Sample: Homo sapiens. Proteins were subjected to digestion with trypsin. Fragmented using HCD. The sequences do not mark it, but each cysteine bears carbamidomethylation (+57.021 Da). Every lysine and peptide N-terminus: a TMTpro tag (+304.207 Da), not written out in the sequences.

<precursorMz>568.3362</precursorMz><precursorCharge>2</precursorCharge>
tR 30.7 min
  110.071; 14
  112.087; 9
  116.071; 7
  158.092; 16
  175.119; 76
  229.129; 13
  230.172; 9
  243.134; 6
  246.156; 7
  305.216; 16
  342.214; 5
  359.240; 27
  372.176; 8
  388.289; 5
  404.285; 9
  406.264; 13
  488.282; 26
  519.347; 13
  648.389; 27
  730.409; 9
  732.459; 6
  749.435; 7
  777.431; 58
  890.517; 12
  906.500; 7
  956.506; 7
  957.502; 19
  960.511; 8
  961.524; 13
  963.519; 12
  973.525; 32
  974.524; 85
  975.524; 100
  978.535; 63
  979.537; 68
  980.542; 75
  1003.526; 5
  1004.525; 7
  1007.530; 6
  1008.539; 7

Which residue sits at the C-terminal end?
R, that is, arginine.

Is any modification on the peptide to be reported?
Modifications to report: none.

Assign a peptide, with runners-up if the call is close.
- TIEELAR	99%

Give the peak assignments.
112.087 [immonium R-NH3], 158.092 [y1-NH3], 175.119 [y1], 229.129 [y2-NH3], 246.156 [y2], 305.216 [tag ion], 342.214 [y3-NH3], 359.240 [y3], 372.176 [internal-IEE], 406.264 [b1], 488.282 [y4], 519.347 [b2], 648.389 [b3], 730.409 [y6], 749.435 [a4], 777.431 [b4], 890.517 [b5]

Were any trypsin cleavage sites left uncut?
Zero missed sites.

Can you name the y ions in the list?
y1, y2, y3, y4 and y6.

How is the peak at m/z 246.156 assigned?
m/z: 246.156 | Ion: y2 | Description: the last 2 residues (AR), charge 1+